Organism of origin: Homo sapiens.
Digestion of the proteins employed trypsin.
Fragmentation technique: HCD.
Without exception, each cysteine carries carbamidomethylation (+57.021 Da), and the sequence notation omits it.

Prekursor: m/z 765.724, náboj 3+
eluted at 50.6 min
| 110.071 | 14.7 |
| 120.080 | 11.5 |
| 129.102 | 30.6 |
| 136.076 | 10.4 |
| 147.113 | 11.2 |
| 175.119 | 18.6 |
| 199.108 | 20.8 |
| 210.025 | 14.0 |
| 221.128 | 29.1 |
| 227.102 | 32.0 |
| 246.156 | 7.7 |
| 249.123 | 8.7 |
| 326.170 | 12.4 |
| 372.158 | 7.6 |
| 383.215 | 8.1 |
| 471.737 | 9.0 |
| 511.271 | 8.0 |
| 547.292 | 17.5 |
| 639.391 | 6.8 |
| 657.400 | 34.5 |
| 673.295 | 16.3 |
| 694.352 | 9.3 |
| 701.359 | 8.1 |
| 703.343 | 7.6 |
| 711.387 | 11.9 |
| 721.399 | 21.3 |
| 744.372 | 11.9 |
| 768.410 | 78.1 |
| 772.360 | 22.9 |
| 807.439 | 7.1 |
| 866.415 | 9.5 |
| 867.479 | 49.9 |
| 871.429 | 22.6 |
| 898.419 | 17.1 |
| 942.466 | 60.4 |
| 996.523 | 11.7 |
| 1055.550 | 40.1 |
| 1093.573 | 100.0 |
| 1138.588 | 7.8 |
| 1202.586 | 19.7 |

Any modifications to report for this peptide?
Yes, report oxidation on M11.

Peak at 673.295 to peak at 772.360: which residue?
Taking the difference yields 99.065, in agreement with valine (V), residue mass 99.068.

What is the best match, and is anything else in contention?
TFTGEHVVALM[Oxidation]PEVGSLQHAR
Certainty: 0.99

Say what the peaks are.
1093.573: y10+
768.410: y7+
942.466: b9+
867.479: y8+
1055.550: b10+
227.102: int PE
221.128: a2+
772.360: b7+
871.429: b8+
199.108: int PE-CO
1202.586: b11+
175.119: y1+
547.292: y10++
673.295: b6+
110.071: imm(H)
326.170: int PEV
711.387: y6+
744.372: a7+
996.523: y9+
120.080: imm(F)
471.737: b9++
249.123: b2+
383.215: y3+
511.271: y4+
1138.588: b11-CH4SO+
246.156: y2+